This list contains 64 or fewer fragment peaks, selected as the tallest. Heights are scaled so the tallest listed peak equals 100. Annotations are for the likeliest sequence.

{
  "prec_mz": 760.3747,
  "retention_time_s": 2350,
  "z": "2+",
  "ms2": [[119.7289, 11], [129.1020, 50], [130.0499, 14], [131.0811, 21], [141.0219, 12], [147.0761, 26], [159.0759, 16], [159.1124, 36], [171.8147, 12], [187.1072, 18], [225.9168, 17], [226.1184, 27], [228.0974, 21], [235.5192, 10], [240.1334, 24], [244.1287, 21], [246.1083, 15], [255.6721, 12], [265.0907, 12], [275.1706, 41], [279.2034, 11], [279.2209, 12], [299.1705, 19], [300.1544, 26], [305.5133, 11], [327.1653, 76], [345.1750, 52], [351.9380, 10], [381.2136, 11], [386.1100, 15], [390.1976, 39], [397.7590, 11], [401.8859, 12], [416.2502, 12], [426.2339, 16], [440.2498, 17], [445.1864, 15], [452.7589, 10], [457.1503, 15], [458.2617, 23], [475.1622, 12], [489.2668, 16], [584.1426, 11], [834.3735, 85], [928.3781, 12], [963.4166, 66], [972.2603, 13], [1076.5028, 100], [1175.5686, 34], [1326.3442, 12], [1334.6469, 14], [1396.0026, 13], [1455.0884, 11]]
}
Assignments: y1 147.0761, y2 275.1706, y3 390.1976, y4 489.2668, y8 834.3735, y9 963.4166, y10 1076.5028, y11 1175.5686, b2 187.1072, b3 244.1287, b4 345.1750, y1-NH3 130.0499, b3-H2O 226.1184, b4-H2O 327.1653, b5-H2O 426.2339, a2 159.1124, int GT-CO 131.0811, int GT 159.0759, int SGT-H2O 228.0974, int SGT 246.1083, int LEG 300.1544
Match: VSGTVLEGGC[Carbamidomethyl]AVDKQ - 0.99
Mods: carbamidomethylation on C10 | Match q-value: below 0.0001 | Order not shown by the fragments: V1-S2, G8-A11

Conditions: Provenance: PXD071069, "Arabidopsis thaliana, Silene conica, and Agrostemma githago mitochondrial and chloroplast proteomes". Sample conditions: organism: Arabidopsis thaliana; strain: Col-0; material: purified chloroplasts from rosette leaves; time: about 9 weeks after sowing; medium: potting mix, short day (10 h light); extract: PreOmics iST lysis, S-trap tryptic digest. Proteolysis was carried out with trypsin. MS/MS on Q Exactive HF, fragmentation by HCD.